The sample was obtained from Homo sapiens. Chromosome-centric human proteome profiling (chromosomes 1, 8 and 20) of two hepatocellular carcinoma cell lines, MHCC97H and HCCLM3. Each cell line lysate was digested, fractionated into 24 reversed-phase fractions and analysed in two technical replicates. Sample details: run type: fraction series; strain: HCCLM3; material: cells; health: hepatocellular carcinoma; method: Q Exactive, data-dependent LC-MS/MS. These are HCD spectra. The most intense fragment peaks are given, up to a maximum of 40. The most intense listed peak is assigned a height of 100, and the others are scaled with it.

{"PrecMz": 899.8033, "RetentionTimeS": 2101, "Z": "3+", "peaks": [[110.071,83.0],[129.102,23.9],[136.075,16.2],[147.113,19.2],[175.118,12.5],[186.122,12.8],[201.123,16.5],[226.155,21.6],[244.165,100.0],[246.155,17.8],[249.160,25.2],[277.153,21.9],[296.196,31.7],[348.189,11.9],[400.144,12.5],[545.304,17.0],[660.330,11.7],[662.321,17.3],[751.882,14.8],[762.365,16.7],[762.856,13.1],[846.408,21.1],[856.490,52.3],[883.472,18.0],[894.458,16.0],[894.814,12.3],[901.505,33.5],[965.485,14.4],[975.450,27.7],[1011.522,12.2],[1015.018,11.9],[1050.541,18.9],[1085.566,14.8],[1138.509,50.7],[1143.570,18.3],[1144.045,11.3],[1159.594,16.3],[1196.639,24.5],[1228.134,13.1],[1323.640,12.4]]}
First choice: ISLVTWQRPDAPANHQNVAAFHPK - 90%
Modifications: none
Molecular formula: C122H185N37O33
From protein: Nectin-2 (NECTIN2, Q92692)
Location: 65-88
Taxon: Homo sapiens
Measured neutral mass: 2696.388 Da
Residues the ladder does not order: I1-S2, L3-D10, A11-Q16, N17-A20, F21-H22
Annotated peaks:
- 147.113: y1
- 244.165: y2
- 883.472: y8
- 201.123: b2
- 1196.639: b10
- 1085.566: b20²⁺
- 129.102: y1-H2O
- 226.155: y2-H2O
- 296.196: b3-H2O
- 110.071: imm H